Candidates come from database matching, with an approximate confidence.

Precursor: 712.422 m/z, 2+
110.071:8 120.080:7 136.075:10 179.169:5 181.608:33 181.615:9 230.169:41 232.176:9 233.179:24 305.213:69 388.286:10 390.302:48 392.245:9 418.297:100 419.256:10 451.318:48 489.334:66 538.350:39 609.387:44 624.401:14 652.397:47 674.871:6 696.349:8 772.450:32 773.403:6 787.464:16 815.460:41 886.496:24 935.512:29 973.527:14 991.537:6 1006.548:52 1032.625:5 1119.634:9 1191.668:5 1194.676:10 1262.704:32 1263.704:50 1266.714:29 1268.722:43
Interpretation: (+304.21)-IAYYASK(+304.21)
Match probability: 0.99
Also possible: -
Backbone bonds with an ion: 6 of 6 | Taxon: Homo sapiens | Observed mass: 1422.829 Da | Order taken from the database: none
Peaks accounted for:
136.075: imm. Y
305.213: cleaved tag
390.302: a1
418.297: b1
451.318: y1
489.334: b2
538.350: y2
609.387: y3
624.401: a3
652.397: b3
772.450: y4
787.464: a4
815.460: b4
886.496: b5
935.512: y5
973.527: b6
1006.548: y6

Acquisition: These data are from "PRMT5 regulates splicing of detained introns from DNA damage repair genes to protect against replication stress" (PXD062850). Material from Homo sapiens was analysed. The study asks why Merkel cell carcinoma cells are sensitive to PRMT5 inhibition. Cells were treated with a PRMT5 inhibitor for 4, 8 or 12 days and profiled by multiplexed TMT proteomics, alongside CRISPR screening and transcriptome analysis of detained intron splicing. Recorded for this sample: material: Merkel cell carcinoma cells. Digestion protease: trypsin. For these measurements the instrument was Orbitrap Eclipse and fragmentation was done by HCD.